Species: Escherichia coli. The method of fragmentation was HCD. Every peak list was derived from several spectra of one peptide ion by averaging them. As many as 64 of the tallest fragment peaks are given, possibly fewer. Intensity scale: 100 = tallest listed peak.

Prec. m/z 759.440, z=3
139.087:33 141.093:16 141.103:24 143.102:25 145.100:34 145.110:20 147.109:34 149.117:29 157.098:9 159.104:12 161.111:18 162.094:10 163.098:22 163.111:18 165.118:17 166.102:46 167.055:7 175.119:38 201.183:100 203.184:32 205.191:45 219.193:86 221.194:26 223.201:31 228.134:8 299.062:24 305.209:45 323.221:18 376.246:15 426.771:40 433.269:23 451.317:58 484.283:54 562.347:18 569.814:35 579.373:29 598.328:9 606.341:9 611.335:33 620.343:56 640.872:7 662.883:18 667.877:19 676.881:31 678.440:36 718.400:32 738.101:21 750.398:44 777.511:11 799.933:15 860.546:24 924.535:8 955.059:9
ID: [iTRAQ8plex]-K[iTRAQ8plex]DDGNTIM[Oxidation]VVQK[iTRAQ8plex] 99%
PTMs: an iTRAQ 8-plex tag on the N-terminus, an iTRAQ 8-plex tag on K1, oxidation on M8 and an iTRAQ 8-plex tag on K12
Formula: C77[13C]21H170N25[15N]3O30S
Explained intensity: 39%
Protein match: Outer membrane lipoprotein SlyB (slyB, P0A905)
Position in protein: 118-129
Organism: Escherichia coli
Annotation: 305.209 [intact tag]; 426.771 [b2^2]; 451.317 [y1]; 484.283 [b3^2]; 562.347 [y2-17]; 569.814 [b5^2]; 579.373 [y2]; 611.335 [b6-18^2]; 620.343 [b6^2]; 667.877 [b7-18^2]; 676.881 [b7^2]; 678.440 [y3]; 738.101 [precursor-64^3]; 750.398 [b8^2]; 777.511 [y4]; 799.933 [b9^2]; 860.546 [y5-64]; 924.535 [y5]